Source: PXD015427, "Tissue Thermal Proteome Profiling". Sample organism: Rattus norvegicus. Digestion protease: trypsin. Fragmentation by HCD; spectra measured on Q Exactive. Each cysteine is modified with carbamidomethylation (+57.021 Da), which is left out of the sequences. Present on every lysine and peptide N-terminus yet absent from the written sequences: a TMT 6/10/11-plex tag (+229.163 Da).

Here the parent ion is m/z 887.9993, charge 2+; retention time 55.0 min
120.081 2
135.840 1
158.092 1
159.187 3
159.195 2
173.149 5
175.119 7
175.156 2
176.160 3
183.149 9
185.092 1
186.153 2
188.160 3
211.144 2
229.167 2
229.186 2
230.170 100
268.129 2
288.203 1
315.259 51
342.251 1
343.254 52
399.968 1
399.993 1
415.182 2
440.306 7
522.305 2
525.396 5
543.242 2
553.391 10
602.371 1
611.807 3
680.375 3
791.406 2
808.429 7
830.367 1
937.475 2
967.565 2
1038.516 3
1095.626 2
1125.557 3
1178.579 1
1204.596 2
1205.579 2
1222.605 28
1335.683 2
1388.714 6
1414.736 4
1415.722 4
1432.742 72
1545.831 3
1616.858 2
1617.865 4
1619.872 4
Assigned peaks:
ion	m/z
y1+ +R	175.12
y2+ +L	288.20
y4+ +FS	522.31
y6+ +GT	680.38
y7+ +Q	808.43
y8+ +E	937.48
y9+ +T	1038.52
y10+ +S	1125.56
y11+ +P	1222.61
y11++	611.81
y12+ +I	1335.68
y13+ +P	1432.74
b1+ +I	343.25
b2+ +P	440.31
b3+ +I	553.39
b7+	967.57
b8+ +Q	1095.63
y1-NH3+	158.09
y7-NH3+	791.41
y11-H2O+	1204.60
y11-NH3+	1205.58
y13-H2O+	1414.74
y13-NH3+	1415.72
a1+	315.26
a3+	525.40
internal PI-CO	183.15
internal PS	185.09
internal PI	211.14
internal PSTE	415.18
internal PSTEQ	543.24
Imm-F	120.08
whole tag	230.17
Candidate sequences:
#1 IPIPSTEQGTFSLR: secure
Modified residues: only the fixed ones | Molecular formula: C77[13C]4H132N19[15N]O24 | Mass error: +0.7 ppm | Matched intensity: 88% | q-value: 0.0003 | Organism: Rattus norvegicus | Measured neutral mass: 1773.984 Da | Order not shown by the fragments: G9-T10, F11-S12